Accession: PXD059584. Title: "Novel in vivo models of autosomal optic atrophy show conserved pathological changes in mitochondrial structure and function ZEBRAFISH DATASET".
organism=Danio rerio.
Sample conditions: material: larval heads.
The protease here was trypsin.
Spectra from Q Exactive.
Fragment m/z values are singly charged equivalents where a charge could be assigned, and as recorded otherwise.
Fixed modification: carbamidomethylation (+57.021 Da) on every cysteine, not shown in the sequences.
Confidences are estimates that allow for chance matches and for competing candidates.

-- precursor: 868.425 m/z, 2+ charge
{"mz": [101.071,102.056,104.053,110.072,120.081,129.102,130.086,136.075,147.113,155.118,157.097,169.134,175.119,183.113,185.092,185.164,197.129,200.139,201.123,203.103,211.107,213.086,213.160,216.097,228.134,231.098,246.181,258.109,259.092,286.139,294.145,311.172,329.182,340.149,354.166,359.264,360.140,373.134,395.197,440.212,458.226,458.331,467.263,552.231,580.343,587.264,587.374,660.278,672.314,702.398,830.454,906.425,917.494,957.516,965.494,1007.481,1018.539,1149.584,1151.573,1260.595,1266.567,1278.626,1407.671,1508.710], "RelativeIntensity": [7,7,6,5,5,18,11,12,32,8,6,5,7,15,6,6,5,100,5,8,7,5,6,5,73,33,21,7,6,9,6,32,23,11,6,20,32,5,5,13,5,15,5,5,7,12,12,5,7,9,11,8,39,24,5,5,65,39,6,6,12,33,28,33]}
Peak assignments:
147.11: y1+ +K
246.18: y2+ +V
359.26: y3+ +I
458.33: y4+ +V
587.37: y5+ +E
702.40: y6+ +D
830.45: y7+ +Q
917.49: y8+ +S
1018.54: y9+ +T
1149.58: y10+ +M
1278.63: y11+ +E
1407.67: y12+ +E
1508.71: y13+ +T
228.13: b2+ +NL
329.18: b3+ +T
458.23: b4+ +E
587.26: b5+ +E
129.10: y1-H2O+
130.09: y1-NH3+
1260.60: y11-H2O+
211.11: b2-NH3+
311.17: b3-H2O+
440.21: b4-H2O+
200.14: a2+
185.16: internal VI-CO
203.10: internal TE-CO
213.09: internal TE-H2O
213.16: internal VI
216.10: internal SQ
231.10: internal TE
259.09: internal EE
360.14: internal TEE
373.13: internal QDE
101.07: imm(Q)
102.06: imm(E)
104.05: imm(M)
Top hit: NLTEEMTSQDEVIVK (confidence 99%)
Modified residues: none
Calculated monoisotopic mass: 1734.8346 Da
Explained intensity: 79%
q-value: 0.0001
Protein match: Myosin heavy chain, fast skeletal muscle (myhb, F1QVX3)